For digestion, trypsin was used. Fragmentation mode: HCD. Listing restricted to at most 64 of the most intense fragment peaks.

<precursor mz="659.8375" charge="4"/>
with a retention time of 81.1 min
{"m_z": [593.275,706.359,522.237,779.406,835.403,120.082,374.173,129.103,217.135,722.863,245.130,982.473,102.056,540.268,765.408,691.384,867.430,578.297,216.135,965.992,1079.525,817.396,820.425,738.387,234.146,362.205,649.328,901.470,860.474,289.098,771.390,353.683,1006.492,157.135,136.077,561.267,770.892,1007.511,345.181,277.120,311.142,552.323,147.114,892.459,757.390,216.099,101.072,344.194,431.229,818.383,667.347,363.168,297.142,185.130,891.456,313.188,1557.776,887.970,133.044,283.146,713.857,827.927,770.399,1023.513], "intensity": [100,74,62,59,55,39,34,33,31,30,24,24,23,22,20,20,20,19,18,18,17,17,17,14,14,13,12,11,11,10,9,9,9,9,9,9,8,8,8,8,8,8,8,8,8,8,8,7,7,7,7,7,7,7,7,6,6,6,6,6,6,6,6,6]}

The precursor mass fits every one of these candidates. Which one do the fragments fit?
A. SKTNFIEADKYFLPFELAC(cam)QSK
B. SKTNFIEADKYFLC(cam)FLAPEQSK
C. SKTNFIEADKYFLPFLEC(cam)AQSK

A - SKTNFIEADKYFLPFELAC(cam)QSK. The b and y ion matches total 25 for A, 16 for B and 22 for C.

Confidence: 0.99
Peak identities:
* 101.072 = Imm-Q
* 102.056 = Imm-E
* 120.082 = Imm-F
* 129.103 = y1-H2O
* 133.044 = Imm-C(cam)
* 136.077 = Imm-Y
* 147.114 = y1
* 157.135 = int(LA-CO)
* 185.130 = int(LA)
* 216.099 = int(TN)
* 216.135 = b2
* 217.135 = int(PF-CO)
* 234.146 = y2
* 245.130 = int(PF)
* 277.120 = int(FE)
* 283.146 = int(YF-CO)
* 289.098 = int(C(cam)Q)
* 297.142 = y5++
* 311.142 = int(YF)
* 344.194 = y3-H2O
* 345.181 = y3-NH3
* 353.683 = y6++
* 362.205 = y3
* 363.168 = int(TNF)
* 374.173 = int(PFE)
* 431.229 = b4
* 522.237 = y4
* 540.268 = y9++
* 552.323 = int(KYFL)
* 561.267 = b5-NH3
* 578.297 = b5
* 593.275 = y5
* 649.328 = b11++
* 691.384 = b6
* 706.359 = y6
* 713.857 = b12-H2O++
* 722.863 = b12++
* 770.399 = b13-H2O++
* 770.892 = b13-NH3++
* 771.390 = b13-NH3++ isotope
* 779.406 = b13++
* 817.396 = y7-H2O
* 818.383 = y7-NH3
* 820.425 = b7
* 827.927 = b14++
* 835.403 = y7
* 891.456 = b8
* 892.459 = b15-H2O++
* 901.470 = b15++
* 965.992 = b16++
* 982.473 = y8
* 1006.492 = b9
* 1079.525 = y9